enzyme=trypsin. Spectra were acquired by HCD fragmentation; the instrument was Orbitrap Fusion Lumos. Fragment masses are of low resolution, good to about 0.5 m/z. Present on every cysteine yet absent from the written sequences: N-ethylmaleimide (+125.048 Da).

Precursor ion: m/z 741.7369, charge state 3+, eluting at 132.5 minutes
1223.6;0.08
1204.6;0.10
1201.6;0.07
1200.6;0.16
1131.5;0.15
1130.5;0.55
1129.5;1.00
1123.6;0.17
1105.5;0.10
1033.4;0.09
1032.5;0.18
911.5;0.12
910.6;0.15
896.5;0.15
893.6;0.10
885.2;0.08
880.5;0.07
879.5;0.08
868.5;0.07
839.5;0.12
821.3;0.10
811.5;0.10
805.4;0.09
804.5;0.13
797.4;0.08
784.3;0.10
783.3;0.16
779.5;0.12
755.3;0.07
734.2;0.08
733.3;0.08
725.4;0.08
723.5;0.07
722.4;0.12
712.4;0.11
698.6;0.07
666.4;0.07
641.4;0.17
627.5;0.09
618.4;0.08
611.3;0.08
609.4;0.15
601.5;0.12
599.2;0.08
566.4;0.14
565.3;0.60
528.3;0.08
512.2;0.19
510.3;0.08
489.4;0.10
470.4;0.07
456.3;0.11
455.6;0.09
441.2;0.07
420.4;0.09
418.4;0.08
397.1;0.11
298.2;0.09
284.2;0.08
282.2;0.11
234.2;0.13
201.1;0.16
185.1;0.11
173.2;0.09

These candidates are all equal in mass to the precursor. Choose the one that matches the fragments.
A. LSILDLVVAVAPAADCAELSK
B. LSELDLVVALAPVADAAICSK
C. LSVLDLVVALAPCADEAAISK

Answer: C (LSVLDLVVALAPCADEAAISK).

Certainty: 99%
Peaks accounted for: 173.2 a2, 201.1 b2, 234.2 y2, 282.2 b3-H2O, 418.4 y4, 489.4 y5, 510.3 b5-H2O, 512.2 b10(2+), 528.3 b5, 565.3 y10(2+), 618.4 y6, 641.4 b6, 722.4 b7-H2O, 723.5 b7-H2O 13C, 804.5 y8, 839.5 b8 or y16-H2O(2+), 910.6 b9, 1032.5 y9, 1033.4 y9 13C, 1129.5 y10, 1130.5 y10 13C, 1200.6 y11, 1201.6 y11 13C